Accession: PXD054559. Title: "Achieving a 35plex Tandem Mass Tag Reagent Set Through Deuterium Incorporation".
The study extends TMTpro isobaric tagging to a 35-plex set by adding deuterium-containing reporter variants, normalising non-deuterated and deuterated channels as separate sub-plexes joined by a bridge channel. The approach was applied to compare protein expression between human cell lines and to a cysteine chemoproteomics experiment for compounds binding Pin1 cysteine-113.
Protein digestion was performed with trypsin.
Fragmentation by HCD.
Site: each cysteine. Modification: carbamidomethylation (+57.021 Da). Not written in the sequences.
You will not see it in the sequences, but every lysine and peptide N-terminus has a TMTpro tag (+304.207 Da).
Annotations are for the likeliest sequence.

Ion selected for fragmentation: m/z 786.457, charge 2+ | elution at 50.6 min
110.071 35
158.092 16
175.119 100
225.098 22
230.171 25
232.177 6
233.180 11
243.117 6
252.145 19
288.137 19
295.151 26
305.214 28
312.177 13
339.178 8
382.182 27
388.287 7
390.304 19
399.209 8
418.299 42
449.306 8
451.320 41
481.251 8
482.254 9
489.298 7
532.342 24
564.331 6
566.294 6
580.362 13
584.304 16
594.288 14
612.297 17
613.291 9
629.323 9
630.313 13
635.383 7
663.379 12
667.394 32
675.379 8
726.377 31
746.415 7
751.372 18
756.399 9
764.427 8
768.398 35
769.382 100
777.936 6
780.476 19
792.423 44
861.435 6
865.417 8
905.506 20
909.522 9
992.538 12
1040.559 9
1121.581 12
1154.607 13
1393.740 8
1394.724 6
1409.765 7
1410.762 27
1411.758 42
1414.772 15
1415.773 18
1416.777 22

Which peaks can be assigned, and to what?
y1 at 451.320, y2 at 580.362, y3 at 667.394, y4 at 780.476, y5 at 909.522, y6 at 1040.559, y7 at 1154.607, b1 at 418.299, b2 at 532.342, b3 at 663.379, b4 at 792.423, b5 at 905.506, b6 at 992.538, b7 at 1121.581, a1 at 390.304, a3 at 635.383, a4 at 764.427, prec-NH3++ at 777.936, whole tag at 305.214

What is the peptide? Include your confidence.
1. LNMELSEK (prob. 90%)